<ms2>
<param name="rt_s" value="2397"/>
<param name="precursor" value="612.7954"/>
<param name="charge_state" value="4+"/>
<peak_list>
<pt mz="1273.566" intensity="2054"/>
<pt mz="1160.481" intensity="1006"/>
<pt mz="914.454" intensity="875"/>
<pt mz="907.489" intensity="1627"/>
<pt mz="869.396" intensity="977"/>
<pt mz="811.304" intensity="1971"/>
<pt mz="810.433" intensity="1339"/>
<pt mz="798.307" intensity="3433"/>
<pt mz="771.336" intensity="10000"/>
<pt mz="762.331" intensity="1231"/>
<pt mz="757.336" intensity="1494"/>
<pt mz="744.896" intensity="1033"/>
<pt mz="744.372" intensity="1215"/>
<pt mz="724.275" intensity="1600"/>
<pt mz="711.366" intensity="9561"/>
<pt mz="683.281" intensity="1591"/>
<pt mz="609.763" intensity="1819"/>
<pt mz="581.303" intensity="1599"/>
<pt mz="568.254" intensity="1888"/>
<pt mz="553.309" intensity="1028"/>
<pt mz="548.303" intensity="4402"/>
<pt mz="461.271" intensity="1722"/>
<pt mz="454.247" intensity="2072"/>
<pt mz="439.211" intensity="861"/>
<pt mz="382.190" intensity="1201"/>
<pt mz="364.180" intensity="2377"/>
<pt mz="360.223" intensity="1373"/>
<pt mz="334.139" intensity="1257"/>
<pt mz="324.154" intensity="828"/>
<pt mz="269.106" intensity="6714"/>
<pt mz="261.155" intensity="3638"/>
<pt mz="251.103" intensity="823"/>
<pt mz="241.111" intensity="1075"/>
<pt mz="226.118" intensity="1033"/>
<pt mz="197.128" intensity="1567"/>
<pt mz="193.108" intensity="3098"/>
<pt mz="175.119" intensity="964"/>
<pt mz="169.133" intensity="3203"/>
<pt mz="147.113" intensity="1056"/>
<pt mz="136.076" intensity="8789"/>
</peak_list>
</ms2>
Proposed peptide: HMLGEDDYTRPPEPVYSTVNK
ID confidence: almost certain
Precursor error: +4.0 ppm
Share of listed intensity explained: 79%
Bond coverage: 15 of 20
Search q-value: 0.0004
Protein: Disks large homolog 2 (Dlg2, Q91XM9)
Residues the ladder does not order: H1-M2, Y8-R10, P11-E13
Peak identities: 136.076 immonium Y, 147.113 y1, 169.133 int(PV-CO), 197.128 int(PV), 241.111 a2, 251.103 int(YS), 261.155 y2, 269.106 b2, 324.154 int(PPE), 360.223 y3, 364.180 b3-H2O, 382.190 b3, 439.211 b4, 454.247 y8++, 461.271 y4, 548.303 y5, 568.254 b5, 609.763 b10++, 683.281 b6, 711.366 y6, 762.331 b13-H2O++, 771.336 b13++, 798.307 b7, 810.433 y7, 869.396 b15++, 907.489 y8

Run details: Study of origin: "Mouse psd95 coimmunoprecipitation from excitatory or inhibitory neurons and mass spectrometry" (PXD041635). Biological source: Mus musculus. Sample details: genotype: PSD95-GFP knock-in, Cre in vGAT inhibitory neurons; neuron type: inhibitory; extract: GFP nanobody pull-down of PSD95 complexes. Digestion was done with trypsin. Acquisition: HCD on LTQ.